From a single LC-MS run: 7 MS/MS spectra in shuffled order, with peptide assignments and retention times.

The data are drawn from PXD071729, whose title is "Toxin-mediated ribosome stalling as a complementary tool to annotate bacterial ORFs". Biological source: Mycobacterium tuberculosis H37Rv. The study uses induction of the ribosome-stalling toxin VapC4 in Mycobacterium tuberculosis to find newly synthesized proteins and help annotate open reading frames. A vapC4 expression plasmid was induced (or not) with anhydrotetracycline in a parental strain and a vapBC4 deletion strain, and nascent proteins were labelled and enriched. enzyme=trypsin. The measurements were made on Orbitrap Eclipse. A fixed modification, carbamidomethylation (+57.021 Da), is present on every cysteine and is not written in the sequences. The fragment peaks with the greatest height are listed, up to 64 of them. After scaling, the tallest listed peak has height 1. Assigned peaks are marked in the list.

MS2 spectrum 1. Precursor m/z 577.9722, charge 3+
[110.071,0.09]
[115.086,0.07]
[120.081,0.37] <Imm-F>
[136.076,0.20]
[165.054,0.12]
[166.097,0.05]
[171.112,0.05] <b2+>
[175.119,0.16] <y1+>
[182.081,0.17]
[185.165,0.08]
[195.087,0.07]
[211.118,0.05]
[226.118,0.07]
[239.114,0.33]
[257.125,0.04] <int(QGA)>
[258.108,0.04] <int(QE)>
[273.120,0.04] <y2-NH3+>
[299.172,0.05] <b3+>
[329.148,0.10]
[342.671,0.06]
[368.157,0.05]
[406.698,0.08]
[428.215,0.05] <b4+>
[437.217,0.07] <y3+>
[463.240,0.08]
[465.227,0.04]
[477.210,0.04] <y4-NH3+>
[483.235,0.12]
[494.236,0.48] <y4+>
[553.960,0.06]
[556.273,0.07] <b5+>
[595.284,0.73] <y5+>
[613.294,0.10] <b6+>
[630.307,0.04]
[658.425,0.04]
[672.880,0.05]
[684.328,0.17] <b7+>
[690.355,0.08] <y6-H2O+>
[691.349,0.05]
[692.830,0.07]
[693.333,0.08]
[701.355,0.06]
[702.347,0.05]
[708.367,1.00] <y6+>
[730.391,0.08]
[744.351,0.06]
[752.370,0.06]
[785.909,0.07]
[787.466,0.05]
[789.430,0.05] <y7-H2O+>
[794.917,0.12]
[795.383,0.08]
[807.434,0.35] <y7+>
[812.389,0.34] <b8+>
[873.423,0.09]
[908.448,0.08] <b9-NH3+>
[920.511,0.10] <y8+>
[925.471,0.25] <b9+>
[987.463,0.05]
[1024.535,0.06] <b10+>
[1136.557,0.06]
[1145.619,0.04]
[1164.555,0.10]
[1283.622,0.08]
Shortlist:
1. VAQEQGAQLVLTGFDR - 0.99
RT (min): 89.1

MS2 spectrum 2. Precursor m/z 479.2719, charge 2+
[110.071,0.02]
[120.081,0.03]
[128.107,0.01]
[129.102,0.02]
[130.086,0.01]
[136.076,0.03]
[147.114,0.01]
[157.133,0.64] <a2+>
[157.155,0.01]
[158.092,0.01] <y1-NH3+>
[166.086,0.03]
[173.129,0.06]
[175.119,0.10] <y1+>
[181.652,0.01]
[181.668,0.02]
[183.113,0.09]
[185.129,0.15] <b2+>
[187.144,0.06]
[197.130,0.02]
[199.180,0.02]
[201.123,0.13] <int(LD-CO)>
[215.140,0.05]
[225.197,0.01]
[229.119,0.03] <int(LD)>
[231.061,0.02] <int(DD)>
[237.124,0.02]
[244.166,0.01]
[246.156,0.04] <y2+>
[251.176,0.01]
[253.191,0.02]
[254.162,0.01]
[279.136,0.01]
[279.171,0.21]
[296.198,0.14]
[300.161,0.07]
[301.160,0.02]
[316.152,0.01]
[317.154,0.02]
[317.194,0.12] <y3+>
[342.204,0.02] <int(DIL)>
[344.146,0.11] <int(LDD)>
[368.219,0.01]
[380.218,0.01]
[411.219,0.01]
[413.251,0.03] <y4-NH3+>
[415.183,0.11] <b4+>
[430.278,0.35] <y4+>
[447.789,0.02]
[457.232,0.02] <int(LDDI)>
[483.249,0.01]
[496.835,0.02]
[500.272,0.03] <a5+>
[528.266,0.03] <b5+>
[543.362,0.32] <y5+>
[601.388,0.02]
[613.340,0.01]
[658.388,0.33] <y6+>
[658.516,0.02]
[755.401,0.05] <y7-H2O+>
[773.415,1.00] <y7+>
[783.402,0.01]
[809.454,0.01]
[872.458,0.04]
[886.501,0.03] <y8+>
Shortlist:
1. ALDDILAAR - 0.99
RT (min): 76.7

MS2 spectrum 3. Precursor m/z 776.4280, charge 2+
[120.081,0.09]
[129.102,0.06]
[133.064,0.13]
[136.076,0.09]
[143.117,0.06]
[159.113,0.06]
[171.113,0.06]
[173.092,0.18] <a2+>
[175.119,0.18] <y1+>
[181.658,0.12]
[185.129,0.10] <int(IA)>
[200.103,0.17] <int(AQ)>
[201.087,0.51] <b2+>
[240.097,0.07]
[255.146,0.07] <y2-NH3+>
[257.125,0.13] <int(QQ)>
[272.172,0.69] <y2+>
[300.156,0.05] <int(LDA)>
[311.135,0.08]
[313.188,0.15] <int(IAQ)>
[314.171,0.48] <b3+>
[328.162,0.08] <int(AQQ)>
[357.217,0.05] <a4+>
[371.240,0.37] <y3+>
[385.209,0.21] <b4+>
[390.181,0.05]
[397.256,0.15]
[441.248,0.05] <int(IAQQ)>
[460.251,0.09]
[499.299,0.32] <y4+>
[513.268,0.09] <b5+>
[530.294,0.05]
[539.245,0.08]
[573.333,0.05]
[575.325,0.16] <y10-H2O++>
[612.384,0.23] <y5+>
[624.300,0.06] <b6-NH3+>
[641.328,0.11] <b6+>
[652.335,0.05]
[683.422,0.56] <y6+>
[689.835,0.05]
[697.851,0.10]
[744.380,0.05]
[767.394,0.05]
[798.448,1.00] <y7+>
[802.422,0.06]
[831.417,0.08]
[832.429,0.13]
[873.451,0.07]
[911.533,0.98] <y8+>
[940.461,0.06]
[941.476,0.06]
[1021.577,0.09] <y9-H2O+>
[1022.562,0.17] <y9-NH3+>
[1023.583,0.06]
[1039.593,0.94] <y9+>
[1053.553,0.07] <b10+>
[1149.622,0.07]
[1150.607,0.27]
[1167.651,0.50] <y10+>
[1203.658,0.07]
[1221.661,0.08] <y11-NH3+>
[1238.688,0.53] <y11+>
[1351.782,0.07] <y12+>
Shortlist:
1. AEIAQQLDALQVPR - 0.99
RT (min): 89.0

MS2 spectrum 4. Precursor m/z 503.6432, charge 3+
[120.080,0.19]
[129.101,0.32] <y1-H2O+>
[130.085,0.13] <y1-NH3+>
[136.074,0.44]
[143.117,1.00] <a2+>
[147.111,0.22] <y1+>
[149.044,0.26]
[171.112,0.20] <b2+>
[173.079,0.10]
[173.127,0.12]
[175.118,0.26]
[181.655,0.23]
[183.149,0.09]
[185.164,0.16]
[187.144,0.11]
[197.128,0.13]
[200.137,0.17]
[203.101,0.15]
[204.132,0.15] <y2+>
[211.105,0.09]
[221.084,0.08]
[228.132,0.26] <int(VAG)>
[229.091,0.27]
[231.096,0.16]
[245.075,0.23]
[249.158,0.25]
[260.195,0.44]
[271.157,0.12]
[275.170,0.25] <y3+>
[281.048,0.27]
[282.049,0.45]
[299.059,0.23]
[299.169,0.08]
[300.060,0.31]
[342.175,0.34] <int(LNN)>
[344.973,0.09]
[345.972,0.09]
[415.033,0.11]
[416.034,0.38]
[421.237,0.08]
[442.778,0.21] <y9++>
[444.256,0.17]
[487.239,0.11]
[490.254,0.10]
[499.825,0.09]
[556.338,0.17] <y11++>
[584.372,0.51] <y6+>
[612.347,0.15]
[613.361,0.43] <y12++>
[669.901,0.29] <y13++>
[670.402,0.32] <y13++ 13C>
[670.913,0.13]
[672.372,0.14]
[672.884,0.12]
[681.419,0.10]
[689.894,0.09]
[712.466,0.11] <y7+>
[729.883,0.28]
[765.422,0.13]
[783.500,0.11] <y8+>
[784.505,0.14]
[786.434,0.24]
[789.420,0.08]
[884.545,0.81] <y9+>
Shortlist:
1. GLLNNITAKPIVAGK - 0.99
RT (min): 80.8

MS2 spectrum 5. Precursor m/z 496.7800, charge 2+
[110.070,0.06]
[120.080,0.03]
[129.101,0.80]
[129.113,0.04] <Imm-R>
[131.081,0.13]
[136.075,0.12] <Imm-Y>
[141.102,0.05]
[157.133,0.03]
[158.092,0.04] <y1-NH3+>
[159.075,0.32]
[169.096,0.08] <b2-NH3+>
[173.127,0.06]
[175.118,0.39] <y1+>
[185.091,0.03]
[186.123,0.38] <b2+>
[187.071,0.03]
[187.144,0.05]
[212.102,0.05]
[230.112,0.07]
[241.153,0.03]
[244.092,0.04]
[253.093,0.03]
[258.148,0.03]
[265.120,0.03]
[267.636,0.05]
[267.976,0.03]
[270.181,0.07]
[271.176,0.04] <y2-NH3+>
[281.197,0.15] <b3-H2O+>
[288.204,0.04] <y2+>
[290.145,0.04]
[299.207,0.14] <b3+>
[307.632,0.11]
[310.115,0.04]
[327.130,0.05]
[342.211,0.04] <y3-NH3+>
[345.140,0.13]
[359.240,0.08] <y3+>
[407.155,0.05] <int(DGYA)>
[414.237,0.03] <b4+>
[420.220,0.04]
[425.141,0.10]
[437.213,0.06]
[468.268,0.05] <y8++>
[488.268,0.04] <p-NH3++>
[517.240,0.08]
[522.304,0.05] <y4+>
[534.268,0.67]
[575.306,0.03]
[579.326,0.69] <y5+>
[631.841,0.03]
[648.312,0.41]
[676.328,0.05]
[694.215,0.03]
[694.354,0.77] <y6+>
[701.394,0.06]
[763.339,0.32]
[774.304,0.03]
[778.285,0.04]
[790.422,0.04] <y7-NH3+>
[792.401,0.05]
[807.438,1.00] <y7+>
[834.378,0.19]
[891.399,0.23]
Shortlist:
1. GKLDGYALR - 0.99
Further peaks fit a co-eluting peptide: TGADNPFDR (2+, m/z 496.72): 159.08 (b2+), 230.11 (b3+), 290.15 (y2+), 345.14 (b4+), 437.21 (y3+), 534.27 (y4+), 648.31 (y5+), 763.34 (y6+), 834.38 (y7+), 891.40 (y8+)
RT (min): 47.1

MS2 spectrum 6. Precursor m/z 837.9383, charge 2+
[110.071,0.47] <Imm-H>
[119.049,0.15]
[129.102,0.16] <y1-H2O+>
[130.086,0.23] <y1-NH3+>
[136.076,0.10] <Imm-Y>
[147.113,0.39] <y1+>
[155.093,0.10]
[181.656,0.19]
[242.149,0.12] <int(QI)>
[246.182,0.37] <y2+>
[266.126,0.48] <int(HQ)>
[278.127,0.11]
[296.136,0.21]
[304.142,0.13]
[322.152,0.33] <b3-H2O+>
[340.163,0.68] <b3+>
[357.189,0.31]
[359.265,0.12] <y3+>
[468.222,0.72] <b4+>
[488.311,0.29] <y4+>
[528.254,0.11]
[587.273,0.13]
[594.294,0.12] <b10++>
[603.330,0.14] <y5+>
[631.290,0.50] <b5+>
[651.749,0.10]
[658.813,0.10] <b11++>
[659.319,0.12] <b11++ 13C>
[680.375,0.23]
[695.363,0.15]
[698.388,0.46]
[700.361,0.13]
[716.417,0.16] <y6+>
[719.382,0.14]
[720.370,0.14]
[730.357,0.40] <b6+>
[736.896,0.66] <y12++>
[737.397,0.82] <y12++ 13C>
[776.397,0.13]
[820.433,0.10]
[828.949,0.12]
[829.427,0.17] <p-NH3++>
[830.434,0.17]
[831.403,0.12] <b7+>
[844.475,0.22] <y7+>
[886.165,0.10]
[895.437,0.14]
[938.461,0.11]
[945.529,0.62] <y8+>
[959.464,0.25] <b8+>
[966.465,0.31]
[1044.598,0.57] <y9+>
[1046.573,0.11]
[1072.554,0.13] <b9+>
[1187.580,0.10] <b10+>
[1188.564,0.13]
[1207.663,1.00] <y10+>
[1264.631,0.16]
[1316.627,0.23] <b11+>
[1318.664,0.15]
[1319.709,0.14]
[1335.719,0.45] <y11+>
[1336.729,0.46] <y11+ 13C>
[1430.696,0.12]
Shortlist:
1. TTHQYVTQIDELVK - 0.99
RT (min): 78.0

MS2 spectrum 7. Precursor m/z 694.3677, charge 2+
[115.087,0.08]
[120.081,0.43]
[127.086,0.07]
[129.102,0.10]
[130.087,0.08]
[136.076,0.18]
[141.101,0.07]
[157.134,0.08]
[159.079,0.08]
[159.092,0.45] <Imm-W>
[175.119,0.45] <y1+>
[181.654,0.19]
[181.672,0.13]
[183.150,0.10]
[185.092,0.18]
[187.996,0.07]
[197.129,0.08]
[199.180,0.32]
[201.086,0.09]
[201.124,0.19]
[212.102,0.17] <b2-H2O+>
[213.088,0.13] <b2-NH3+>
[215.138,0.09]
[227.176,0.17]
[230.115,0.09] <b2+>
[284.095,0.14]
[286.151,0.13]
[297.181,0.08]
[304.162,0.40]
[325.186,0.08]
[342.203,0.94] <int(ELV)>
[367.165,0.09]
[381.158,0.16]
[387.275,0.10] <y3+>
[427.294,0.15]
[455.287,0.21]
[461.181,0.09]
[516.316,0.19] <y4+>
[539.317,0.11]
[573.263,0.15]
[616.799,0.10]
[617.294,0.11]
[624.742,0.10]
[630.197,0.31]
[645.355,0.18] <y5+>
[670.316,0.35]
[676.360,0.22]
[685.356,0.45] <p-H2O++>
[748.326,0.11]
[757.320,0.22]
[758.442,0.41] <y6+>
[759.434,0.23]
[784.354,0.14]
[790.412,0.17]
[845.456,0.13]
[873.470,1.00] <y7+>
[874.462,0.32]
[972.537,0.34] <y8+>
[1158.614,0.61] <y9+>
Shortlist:
1. QTWVDLEELVR - 0.99
RT (min): 103.2